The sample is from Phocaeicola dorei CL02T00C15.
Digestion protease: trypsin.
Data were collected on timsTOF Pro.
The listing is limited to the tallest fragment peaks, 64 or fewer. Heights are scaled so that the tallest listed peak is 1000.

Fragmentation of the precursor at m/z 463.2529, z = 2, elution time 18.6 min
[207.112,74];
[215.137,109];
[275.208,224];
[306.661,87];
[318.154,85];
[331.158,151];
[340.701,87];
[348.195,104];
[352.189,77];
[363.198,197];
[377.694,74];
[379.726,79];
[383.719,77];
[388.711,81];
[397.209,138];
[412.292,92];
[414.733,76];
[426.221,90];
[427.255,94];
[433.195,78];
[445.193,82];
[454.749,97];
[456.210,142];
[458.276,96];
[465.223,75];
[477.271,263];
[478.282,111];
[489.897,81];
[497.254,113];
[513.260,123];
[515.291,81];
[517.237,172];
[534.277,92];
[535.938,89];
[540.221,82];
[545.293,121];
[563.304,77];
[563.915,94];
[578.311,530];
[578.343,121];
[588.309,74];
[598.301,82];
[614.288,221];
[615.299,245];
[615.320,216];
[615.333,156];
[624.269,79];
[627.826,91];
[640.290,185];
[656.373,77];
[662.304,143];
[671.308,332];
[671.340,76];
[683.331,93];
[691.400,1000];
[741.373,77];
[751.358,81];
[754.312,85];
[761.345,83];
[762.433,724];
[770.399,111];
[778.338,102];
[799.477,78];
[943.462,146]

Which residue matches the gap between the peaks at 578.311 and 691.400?
The gap equals 113.089 and corresponds to leucine or isoleucine (L/I), which has a residue mass of 113.084.

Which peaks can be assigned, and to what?
275.21 (y2+ +KK) | 477.27 (y4+ +SD) | 578.31 (y5+ +T) | 691.40 (y6+ +I) | 762.43 (y7+ +A) | 348.20 (b3+ +YAI) | 207.11 (a2+) | 454.75 (p-NH3++)

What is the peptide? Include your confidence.
YAITSDKK
How sure: 0.99

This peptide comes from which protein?
Quinolinate synthase (nadA, A0A0K2HGG7), residues 237 to 244.